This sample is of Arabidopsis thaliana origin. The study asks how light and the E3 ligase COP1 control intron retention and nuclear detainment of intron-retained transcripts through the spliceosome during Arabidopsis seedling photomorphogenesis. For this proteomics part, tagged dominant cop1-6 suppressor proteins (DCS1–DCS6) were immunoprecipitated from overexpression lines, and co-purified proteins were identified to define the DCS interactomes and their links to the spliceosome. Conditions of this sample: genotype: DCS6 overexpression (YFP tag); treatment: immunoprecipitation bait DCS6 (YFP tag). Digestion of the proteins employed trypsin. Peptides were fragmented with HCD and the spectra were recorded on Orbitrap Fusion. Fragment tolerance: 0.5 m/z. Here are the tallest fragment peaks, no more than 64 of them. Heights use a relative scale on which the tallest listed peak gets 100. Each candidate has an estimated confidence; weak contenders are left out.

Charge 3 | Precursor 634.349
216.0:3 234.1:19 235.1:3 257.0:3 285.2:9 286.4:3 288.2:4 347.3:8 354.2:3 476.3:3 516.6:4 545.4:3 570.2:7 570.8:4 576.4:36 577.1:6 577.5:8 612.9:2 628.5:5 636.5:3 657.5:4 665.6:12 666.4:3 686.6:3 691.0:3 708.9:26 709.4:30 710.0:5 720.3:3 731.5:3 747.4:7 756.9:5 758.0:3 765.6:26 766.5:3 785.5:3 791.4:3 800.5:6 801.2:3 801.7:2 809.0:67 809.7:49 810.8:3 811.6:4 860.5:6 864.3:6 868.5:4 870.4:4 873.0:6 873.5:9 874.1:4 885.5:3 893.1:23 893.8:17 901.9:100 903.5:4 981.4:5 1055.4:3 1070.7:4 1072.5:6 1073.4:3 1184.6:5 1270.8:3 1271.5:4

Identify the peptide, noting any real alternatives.
* VGQSLSTRPDIIGTEISK (99%)

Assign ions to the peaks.
234.1 = y2; 347.3 = y3; 476.3 = y4; 747.4 = y7; 860.5 = y8; 1072.5 = y10; 665.6 = y12(2+); 708.9 = y13(2+); 765.6 = y14(2+); 809.0 = y15(2+); 873.5 = y16(2+); 901.9 = y17(2+); 285.2 = b3; 216.0 = y2-H2O; 576.4 = y16-H2O(3+); 354.2 = b4-H2O; 1073.4 = y10 iso1

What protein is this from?
ATATH8 (AXX17_At2g36090, A0A178VYB3), residues 249 to 266 (other genes whose proteins hold it: 3).